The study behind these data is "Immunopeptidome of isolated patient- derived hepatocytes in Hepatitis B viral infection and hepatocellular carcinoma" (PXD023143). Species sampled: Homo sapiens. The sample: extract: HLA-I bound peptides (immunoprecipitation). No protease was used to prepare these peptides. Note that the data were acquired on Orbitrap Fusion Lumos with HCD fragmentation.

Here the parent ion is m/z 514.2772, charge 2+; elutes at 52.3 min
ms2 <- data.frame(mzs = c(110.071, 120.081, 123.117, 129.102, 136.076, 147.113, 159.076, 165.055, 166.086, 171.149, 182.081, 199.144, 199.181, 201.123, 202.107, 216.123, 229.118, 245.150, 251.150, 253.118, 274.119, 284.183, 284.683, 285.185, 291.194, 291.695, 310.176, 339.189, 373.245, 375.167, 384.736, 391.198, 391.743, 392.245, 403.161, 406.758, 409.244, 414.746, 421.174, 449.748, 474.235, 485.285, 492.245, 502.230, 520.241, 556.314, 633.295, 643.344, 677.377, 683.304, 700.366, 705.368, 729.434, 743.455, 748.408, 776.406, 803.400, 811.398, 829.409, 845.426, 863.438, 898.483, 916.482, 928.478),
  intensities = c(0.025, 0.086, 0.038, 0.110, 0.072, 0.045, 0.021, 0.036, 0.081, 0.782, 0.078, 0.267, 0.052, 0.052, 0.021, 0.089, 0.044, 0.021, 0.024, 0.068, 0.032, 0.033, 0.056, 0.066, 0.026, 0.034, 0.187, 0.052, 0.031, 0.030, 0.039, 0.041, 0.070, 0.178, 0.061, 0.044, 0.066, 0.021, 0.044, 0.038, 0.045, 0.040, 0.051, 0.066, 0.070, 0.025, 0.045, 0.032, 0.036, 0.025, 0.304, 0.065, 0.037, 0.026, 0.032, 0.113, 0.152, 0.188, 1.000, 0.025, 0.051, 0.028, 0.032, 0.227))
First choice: VVEGSFVYK - confident
Mass error: +1.2 ppm; Matched intensity: 61%; Bond coverage: 8 of 8; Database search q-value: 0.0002; Organism: Homo sapiens; Measured neutral mass: 1026.540 Da; Residues the ladder does not order: none
Matched peaks:
y1 +K: 147.11
y2 +Y: 310.18
y3 +V: 409.24
y4 +F: 556.31
y5 +S: 643.34
y6 +G: 700.37
y7 +E: 829.41
y8 +V: 928.48
b2 +VV: 199.14
y1-H2O: 129.10
y7-H2O: 811.40
a2: 171.15
int VE-CO: 201.12
int VE: 229.12
int GSFV: 391.20
int EGSF: 421.17
imm. F: 120.08
imm. Y: 136.08